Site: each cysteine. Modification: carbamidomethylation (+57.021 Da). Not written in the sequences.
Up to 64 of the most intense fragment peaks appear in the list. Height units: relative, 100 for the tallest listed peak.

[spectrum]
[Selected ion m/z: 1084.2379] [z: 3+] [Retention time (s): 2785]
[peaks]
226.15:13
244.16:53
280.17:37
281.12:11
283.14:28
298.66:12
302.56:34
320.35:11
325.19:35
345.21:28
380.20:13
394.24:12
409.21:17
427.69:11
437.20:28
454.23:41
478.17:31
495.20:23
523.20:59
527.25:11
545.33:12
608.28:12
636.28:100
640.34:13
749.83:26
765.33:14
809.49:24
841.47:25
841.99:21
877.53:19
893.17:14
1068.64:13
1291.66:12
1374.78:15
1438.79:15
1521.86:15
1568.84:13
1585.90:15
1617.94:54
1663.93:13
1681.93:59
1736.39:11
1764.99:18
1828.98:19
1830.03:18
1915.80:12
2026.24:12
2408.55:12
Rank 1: CPAPN(-17.03)LEGGPSVFIFPPNIKDVLM(+15.99)ISLTPK
Chance of being right: 35%
Precursor neutral mass: 3249.692 Da
Fragment assignments:
226.15,y2-H2O
244.16,y2
325.19,internal PNI
345.21,y3
523.20,b5
545.33,y5
608.28,a6
636.28,b6
765.33,b7
841.47,y15++
1617.94,y15-CH4SO
1663.93,y15-H2O
1681.93,y15

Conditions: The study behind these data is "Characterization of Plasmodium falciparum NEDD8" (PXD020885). Sample from Saccharomyces cerevisiae. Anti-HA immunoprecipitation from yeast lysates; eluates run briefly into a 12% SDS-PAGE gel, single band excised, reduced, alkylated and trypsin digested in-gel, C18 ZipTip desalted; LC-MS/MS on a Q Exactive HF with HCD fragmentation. The sample: strain: BY4741; material: anti-HA immunoprecipitate of cell lysate; genotype: rub1 deletion expressing HA-tagged yeast Rub1; treatment: anti-HA immunoprecipitation; medium: YPD; extract: in-gel tryptic digest. Digestion of the proteins employed trypsin. Measured on Q Exactive HF (HCD).